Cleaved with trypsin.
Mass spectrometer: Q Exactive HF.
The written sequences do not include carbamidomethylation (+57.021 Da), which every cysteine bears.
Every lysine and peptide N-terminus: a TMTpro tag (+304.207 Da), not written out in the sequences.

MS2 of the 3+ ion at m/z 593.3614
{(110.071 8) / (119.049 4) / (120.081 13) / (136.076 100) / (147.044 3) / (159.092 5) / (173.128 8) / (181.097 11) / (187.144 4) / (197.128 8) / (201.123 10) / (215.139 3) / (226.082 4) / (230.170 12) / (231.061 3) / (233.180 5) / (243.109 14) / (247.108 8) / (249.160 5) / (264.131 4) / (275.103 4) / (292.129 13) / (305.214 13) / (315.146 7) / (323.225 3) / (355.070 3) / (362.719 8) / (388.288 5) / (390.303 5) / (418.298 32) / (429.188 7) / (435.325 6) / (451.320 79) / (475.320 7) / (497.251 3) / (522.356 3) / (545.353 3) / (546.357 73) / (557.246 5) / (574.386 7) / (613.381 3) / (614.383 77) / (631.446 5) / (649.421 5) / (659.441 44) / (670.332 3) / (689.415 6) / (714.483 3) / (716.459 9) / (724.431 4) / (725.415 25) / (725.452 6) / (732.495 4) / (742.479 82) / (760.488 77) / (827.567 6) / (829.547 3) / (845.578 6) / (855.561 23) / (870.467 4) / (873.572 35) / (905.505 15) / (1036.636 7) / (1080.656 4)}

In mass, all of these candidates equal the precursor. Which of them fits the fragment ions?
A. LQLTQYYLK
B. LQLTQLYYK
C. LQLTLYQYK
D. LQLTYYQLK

C, i.e. LQLTLYQYK.

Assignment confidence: confident, 99%
Ion assignments:
  136.08 imm. Y
  187.14 internal-LT-CO
  197.13 internal-LT-H2O
  215.14 internal-LT
  292.13 internal-YQ
  305.21 intact tag
  390.30 a1
  418.30 b1
  451.32 y1
  546.36 b2
  614.38 y2
  631.45 a3
  659.44 b3
  724.43 y3-H2O
  725.42 y3-NH3
  732.50 a4
  742.48 b4-H2O
  760.49 b4
  845.58 a5
  855.56 b5-H2O
  873.57 b5
  905.51 y4
  1036.64 b6